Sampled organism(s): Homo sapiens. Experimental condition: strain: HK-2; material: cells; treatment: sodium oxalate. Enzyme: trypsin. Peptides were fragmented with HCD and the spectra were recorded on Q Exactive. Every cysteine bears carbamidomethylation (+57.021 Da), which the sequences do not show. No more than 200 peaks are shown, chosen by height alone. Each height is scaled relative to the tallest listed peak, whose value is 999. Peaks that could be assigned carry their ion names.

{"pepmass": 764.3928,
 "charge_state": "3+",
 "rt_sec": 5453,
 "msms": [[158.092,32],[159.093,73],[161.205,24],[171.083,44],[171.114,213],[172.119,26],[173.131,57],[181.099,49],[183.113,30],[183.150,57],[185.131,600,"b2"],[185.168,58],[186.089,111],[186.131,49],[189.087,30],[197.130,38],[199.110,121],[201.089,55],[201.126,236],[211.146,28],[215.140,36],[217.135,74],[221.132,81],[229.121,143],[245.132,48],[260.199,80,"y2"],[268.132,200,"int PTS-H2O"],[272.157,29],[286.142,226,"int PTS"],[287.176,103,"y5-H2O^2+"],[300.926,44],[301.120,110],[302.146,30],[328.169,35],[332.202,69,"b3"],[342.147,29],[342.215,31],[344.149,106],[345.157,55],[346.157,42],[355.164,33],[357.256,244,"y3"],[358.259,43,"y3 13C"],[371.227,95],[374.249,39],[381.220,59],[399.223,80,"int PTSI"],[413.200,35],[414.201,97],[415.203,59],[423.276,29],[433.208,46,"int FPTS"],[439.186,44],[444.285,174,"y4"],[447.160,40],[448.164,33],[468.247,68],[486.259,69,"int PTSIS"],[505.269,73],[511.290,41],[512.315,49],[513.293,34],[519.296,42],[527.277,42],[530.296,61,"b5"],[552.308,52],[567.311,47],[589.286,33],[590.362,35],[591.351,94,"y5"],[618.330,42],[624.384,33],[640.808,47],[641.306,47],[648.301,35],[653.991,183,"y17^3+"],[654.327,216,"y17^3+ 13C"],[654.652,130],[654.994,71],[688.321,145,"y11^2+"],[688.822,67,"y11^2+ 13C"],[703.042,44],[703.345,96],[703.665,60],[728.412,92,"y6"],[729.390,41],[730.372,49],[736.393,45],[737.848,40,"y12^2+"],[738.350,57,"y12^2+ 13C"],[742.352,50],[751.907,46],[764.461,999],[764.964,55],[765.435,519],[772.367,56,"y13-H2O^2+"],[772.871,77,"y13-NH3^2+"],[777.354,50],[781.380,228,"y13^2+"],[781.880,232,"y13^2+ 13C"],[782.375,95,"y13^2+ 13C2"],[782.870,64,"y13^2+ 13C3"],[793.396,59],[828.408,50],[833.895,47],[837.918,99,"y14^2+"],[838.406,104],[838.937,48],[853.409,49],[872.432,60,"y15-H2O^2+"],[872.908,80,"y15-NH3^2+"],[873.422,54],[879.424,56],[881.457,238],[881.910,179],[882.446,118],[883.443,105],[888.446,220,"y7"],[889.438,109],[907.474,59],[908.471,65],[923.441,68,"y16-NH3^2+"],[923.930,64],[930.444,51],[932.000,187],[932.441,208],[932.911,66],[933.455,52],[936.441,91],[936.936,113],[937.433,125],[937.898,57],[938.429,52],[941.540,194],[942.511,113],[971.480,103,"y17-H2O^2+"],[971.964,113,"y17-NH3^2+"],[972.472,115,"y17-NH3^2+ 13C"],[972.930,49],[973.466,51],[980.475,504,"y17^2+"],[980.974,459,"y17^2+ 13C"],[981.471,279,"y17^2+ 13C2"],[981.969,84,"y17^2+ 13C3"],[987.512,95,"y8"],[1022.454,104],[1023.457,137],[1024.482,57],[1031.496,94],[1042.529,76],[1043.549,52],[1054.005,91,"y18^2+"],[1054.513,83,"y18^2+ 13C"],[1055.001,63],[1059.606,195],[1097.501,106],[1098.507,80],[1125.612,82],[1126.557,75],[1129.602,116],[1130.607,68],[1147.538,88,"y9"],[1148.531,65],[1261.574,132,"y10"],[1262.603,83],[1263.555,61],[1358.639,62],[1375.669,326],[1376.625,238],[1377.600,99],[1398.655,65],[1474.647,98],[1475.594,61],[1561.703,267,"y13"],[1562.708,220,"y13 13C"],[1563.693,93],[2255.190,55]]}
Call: IAFPTSISVNNCVCHFSPLK
Confidence in the match: 99%
PTMs: only the fixed ones
Elemental formula: C102H159N27O29S2
Error: +14.3 ppm
Explained intensity: 38%
Cleavages seen: 16 of 19
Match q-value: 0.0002
Protein: Proliferation-associated protein 2G4 (PA2G4, Q9UQ80)
Protein positions: 74-93
Species: Homo sapiens